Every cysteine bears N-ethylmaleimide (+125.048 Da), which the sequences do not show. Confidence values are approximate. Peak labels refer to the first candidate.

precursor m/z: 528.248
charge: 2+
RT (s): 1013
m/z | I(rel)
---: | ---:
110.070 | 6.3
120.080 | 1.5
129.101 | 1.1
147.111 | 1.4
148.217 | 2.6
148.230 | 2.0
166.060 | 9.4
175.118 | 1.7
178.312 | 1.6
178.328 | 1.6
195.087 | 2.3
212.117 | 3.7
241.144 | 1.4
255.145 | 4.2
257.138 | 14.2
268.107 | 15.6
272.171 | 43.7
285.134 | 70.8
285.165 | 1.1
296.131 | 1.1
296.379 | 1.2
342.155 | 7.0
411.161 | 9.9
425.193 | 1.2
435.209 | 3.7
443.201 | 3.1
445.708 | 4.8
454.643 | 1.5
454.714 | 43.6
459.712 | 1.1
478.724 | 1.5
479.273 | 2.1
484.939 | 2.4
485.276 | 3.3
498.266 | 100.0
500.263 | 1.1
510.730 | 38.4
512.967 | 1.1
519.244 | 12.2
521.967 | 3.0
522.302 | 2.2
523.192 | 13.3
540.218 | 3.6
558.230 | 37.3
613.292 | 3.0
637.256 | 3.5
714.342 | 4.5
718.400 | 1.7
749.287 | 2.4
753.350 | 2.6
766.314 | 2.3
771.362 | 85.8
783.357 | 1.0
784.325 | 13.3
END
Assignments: immonium H at 110.07; immonium F at 120.08; y1 at 175.12; HG internal at 195.09; y2-NH3 at 255.15; a2 at 257.14; y2 at 272.17; b2 at 285.13; b3 at 342.16; HGTD internal at 411.16; b4-H2O at 425.19; b4 at 443.20; y8-H2O++ at 445.71; y8++ at 454.71; y4 at 498.27; p-H2O++ at 519.24; b5-H2O at 540.22; b5 at 558.23; y5 at 613.29; y6 at 714.34; y7-H2O at 753.35; b7-H2O at 766.31; y7 at 771.36; b7 at 784.33
Best match: FHGTDPEPR
How sure: confident
Mods: none
Bonds covered: 7 of 8
Measured neutral mass: 1054.481 Da
Stretches of unproven order: P6-E7

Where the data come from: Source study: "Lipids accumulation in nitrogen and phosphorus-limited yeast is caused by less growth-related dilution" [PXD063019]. Organisms in this study: Yarrowia lipolytica and Rhodotorula toruloides. Experimental condition: strain: IFO0880; material: cells; method: label-free data-dependent acquisition, Orbitrap Fusion Lumos. The peptides result from digestion with trypsin. The fragmentation method was HCD.